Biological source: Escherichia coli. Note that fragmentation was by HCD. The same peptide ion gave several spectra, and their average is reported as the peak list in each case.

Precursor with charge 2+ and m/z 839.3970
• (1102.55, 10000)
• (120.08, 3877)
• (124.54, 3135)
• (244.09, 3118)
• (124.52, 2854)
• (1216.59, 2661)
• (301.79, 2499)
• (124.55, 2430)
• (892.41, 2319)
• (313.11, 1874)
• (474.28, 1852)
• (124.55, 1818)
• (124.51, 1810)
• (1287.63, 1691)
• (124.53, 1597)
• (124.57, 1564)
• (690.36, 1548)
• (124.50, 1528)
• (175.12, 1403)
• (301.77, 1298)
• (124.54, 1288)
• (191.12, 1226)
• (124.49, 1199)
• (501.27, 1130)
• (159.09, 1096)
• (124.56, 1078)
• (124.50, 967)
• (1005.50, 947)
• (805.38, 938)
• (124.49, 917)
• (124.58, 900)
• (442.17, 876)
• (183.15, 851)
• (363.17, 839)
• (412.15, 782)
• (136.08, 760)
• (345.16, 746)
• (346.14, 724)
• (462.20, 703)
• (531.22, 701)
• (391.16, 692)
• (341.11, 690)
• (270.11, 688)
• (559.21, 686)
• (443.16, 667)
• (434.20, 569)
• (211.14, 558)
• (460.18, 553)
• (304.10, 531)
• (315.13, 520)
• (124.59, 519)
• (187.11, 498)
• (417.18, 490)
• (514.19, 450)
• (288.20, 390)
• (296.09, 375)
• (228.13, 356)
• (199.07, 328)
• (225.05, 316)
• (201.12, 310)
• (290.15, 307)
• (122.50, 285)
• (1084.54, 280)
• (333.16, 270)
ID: GDAFANPLSDTDWLR - confident, 99%
PTMs: none
Chemical formula: C74H108N20O25
Explained intensity: 47%
Residues whose order the peaks leave open: G1-A3, T11-D12
Labelled peaks: 120.08 (immonium F), 159.09 (immonium W), 175.12 (y1), 183.15 (int. PL-CO), 201.12 (int. LS), 211.14 (int. PL), 244.09 (b3), 288.20 (y2), 290.15 (int. AFA), 333.16 (int. FAN), 363.17 (a4), 391.16 (b4), 434.20 (a5), 462.20 (b5), 474.28 (y3), 559.21 (b6-NH3), 690.36 (y5), 805.38 (y6), 892.41 (y7), 1005.50 (y8), 1084.54 (y9-H2O), 1102.55 (y9), 1216.59 (y10), 1287.63 (y11)